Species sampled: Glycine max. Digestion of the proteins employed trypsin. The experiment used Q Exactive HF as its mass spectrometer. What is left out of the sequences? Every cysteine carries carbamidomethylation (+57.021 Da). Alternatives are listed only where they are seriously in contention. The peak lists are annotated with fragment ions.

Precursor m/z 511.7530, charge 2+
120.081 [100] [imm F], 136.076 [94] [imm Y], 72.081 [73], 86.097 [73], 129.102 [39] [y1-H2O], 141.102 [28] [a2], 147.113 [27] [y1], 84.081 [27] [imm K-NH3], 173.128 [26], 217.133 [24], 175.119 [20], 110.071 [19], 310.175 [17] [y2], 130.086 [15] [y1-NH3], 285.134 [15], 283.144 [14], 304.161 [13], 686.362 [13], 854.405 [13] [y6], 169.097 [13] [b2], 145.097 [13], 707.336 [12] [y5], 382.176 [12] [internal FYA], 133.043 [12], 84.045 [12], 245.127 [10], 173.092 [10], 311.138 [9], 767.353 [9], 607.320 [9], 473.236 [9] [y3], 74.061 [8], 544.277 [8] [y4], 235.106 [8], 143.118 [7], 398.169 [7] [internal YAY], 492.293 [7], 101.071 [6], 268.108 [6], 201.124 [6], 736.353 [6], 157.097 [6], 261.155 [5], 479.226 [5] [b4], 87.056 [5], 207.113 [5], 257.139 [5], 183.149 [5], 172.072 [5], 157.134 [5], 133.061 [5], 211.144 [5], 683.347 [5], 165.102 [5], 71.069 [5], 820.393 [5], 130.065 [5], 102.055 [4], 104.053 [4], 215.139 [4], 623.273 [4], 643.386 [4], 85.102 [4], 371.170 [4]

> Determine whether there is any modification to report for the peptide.
Nope.

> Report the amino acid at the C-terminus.
The residue is lysine (K).

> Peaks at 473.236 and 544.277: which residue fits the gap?
Spacing 71.041 -> alanine (A), residue mass 71.037.

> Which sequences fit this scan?
APFYAYYK
P(correct): 0.99

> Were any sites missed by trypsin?
There are none.

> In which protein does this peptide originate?
Xyloglucan endotransglucosylase/hydrolase (LOC100791974, I1LH32), residues 221 to 228 (other genes whose proteins hold it: 3).